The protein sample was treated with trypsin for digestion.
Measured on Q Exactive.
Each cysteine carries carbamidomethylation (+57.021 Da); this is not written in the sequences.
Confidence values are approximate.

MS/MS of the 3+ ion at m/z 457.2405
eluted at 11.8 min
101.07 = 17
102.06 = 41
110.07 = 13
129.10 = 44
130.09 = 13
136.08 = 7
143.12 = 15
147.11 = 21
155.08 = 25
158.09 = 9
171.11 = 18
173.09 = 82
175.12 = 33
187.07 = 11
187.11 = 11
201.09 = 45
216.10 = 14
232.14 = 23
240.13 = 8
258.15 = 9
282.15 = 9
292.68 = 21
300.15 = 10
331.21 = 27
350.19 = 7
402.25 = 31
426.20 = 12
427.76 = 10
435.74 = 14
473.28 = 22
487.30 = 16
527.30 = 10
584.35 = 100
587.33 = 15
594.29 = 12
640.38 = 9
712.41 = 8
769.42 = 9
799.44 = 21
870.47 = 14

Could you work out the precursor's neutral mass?
Computed: 1368.700 Da. Method: (m/z − 1.00728) × 3.

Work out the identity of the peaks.
y1 +R	175.12
y4 +PSK	487.30
y5 +P	584.35
y5²⁺	292.68
y6 +Q	712.41
y7 +S	799.44
y8 +A	870.47
y8²⁺	435.74
b2 +AE	201.09
y1-NH3	158.09
a2	173.09
int GL-CO	143.12
int GL	171.11
int EG	187.07
int SQ	216.10
int PPS	282.15
int EGL	300.15
Imm-Q	101.07
Imm-E	102.06

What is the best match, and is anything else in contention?
AEEGLASQPPSKR
Estimated confidence: 99%

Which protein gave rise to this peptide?
Long-chain-fatty-acid--CoA ligase (MXAN_3518, Q1D6L1), residues 294 to 306.

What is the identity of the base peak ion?
The m/z 584.35 peak is y5, meaning the last 5 residues (PPSKR), charge 1+.

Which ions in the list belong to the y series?
y1, y4, y5, y6, y7 and y8.